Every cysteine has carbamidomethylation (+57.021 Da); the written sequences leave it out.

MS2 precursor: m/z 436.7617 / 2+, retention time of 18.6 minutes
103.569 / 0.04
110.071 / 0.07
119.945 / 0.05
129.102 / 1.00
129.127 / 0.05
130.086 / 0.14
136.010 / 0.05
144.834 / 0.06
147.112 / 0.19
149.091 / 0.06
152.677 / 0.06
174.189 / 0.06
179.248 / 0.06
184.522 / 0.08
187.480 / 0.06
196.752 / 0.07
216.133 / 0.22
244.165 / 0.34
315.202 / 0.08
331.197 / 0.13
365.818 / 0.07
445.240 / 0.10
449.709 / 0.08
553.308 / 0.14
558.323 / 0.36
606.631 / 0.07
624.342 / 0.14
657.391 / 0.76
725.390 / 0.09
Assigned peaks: 147.112 is y1 | 244.165 is y2 | 331.197 is y3 | 445.240 is y4 | 558.323 is y5 | 657.391 is y6 | 216.133 is b2 | 315.202 is b3 | 129.102 is y1-H2O | 130.086 is y1-NH3
Proposed peptides:
1. SKVINSPK | 0.99
Molecular formula: C38H69N11O12; Calculated monoisotopic mass: 871.5127 Da; Error: -4.4 ppm; Share of listed intensity explained: 71%; Cleavages seen: 6 of 7; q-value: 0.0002; Order taken from the database: S1-K2

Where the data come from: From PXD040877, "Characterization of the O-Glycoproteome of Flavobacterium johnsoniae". The specimen is from Flavobacterium johnsoniae UW101. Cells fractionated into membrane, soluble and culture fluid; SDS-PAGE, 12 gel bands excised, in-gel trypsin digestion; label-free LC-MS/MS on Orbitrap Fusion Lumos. Experimental condition: strain: UW101; extract: SDS-PAGE gel bands, trypsin digest. Proteins were cut into peptides with trypsin. Instrument used: Orbitrap Fusion Lumos.